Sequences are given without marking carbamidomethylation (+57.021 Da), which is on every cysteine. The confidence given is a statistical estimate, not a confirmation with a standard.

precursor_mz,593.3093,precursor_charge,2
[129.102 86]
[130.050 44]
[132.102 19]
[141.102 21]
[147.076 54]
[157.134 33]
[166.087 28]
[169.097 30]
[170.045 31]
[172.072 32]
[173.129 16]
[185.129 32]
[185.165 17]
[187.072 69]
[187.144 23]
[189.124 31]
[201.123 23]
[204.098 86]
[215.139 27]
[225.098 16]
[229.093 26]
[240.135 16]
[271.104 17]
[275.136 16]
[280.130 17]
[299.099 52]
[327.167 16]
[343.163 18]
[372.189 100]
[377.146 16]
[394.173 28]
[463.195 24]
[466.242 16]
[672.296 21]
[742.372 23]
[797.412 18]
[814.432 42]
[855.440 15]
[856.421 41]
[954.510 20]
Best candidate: KTLDNLEPAGQ
Match probability: 90%
Not ruled out: -
Modifications: none; Formula: C50H84N14O19; Theoretical neutral mass: 1184.6037 Da; Share of listed intensity explained: 35%; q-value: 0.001; Protein match: UDP-glucuronosyltransferase (ugt-62, Q21603); Species: Caenorhabditis elegans; Neutral mass: 1184.604 Da
Peak assignments: 147.08 is y(1); 204.10 is y(2); 275.14 is y(3); 372.19 is y(4); 814.43 is b(7); 130.05 is y(1)-NH3; 187.07 is y(2)-NH3; 797.41 is b(7)-NH3; 343.16 is int(LDN)

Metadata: The sample was prepared from Caenorhabditis elegans. Proteolysis was carried out with chymotrypsin.